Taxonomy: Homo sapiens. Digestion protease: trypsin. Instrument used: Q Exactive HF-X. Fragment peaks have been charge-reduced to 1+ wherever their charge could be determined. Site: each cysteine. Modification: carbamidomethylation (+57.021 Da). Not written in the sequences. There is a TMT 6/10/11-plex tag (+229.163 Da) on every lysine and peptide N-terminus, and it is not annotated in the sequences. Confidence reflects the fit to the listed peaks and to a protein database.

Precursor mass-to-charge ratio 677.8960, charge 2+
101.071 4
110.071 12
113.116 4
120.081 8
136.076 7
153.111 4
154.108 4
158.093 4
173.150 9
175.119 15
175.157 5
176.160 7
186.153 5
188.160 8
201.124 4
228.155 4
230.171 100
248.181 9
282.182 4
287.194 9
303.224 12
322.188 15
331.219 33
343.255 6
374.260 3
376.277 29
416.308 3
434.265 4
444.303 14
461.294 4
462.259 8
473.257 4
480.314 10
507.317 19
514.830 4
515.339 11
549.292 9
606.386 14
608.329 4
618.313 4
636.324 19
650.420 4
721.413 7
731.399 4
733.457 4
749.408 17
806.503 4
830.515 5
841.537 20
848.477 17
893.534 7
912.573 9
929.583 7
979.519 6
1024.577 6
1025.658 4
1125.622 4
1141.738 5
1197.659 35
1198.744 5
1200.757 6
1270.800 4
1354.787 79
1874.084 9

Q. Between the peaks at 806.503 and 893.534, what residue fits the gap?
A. Gap: 87.031 | Match: serine (S) | Residue mass: 87.032

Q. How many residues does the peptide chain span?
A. Residues: 8.

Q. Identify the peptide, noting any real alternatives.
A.
1. TMSSIVMK	99%

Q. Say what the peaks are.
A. 230.171 whole tag, 303.224 a_1, 331.219 b_1, 376.277 y_1, 434.265 a_2, 462.259 b_2, 507.317 y_2, 549.292 b_3, 606.386 y_3, 608.329 a_4, 618.313 b_4-H2O, 636.324 b_4, 721.413 a_5, 731.399 b_5-H2O, 749.408 b_5, 806.503 y_5, 848.477 b_6, 893.534 y_6, 979.519 b_7, 1024.577 y_7, 1354.787 parent

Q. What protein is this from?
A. Lysophosphatidylcholine acyltransferase 1 (LPCAT1, Q8NF37), residues 147 to 154.

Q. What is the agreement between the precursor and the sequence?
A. Calculated m/z 677.8956 implies an error of +0.6 ppm.

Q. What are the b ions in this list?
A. b1, b2, b3, b4, b5, b6 and b7.

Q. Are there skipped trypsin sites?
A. There are none.